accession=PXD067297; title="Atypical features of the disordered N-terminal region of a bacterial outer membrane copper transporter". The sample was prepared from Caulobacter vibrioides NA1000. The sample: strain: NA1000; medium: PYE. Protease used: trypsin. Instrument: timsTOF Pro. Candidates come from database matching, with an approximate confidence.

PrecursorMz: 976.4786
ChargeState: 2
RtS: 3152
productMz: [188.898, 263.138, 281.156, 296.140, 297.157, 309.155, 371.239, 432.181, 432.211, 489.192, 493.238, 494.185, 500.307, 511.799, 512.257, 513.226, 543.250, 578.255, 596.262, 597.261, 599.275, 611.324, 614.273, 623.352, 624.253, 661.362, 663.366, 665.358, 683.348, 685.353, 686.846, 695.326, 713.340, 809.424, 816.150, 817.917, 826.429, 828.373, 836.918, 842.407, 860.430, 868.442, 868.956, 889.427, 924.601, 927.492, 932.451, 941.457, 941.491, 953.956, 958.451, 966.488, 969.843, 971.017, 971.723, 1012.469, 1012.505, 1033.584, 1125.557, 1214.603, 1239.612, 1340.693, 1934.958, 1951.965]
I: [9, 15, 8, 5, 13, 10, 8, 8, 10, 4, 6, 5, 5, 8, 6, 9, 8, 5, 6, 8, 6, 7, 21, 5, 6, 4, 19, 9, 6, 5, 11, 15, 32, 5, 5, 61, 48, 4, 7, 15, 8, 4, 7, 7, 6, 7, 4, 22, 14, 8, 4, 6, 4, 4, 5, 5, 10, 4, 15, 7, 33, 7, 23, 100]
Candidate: TDTPQAVNLADYRPFPF
Confidence: high, 99%
Other possibilities: none in contention
Mods: none | Molecular formula: C90H130N22O27 | Monoisotopic mass: 1950.9476 Da | Mass error: -2.5 ppm | Taxon: Caulobacter vibrioides | Observed mass: 1950.943 Da | Specificity: one end was not made by the enzyme | Residues the ladder does not order: T1-D2, P4-Q5, R13-F15, P16-F17
Interpreted peaks: 263.138 y(2); 297.157 internal PQA; 543.250 b(5); 596.262 b(6)-H2O; 597.261 b(6)-NH3; 614.273 b(6); 623.352 internal PQAVNL; 663.366 y(5); 685.353 a(7); 695.326 b(7)-H2O; 713.340 b(7); 817.917 y(14)++; 826.429 y(6); 836.918 b(15)-NH3++; 868.442 y(15)++; 941.457 y(7); 1012.505 y(8); 1125.557 y(9); 1239.612 y(10)